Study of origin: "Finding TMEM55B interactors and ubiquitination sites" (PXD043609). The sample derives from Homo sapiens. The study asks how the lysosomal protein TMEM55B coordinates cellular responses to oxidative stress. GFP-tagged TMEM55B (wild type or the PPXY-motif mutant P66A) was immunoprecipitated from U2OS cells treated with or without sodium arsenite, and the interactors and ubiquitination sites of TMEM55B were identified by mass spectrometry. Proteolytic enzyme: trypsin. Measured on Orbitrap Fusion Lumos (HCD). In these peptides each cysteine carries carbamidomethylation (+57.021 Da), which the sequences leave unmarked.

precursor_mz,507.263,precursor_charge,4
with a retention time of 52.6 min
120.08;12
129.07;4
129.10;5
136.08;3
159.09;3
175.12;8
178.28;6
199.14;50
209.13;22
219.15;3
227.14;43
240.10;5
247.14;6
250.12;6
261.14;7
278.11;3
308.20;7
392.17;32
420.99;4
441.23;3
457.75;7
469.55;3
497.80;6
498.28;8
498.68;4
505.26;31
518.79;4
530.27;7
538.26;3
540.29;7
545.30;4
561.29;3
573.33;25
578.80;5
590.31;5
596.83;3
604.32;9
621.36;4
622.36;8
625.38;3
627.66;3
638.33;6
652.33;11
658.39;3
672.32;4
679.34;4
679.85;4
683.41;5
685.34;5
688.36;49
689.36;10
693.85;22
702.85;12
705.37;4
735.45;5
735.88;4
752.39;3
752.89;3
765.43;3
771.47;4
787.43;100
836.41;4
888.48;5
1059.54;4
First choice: EQGQLLHRDPFTVICGR [near certain, 99%]
Formula: C87H140N28O26S
Theoretical neutral mass: 2025.0214 Da
Share of listed intensity explained: 25%
Backbone bonds with an ion: 8 of 16
From protein: Rho guanine nucleotide exchange factor 40 (ARHGEF40, Q8TER5)
Protein's organism: Homo sapiens
Observed mass: 2025.023 Da
Annotation:
175.12 → y_1
392.17 → y_3
505.26 → y_4
604.32 → y_5
705.37 → y_6
679.34 → y_11++
735.88 → y_12++
590.31 → y_15+++
240.10 → b_2-H2O
538.26 → b_5-H2O
652.33 → b_6-NH3
530.27 → b_9-H2O++
578.80 → b_10-H2O++
702.85 → b_12-H2O++
752.39 → b_13-H2O++
120.08 → immonium F
679.85 → y_11++ isotope
752.89 → b_13-H2O++ isotope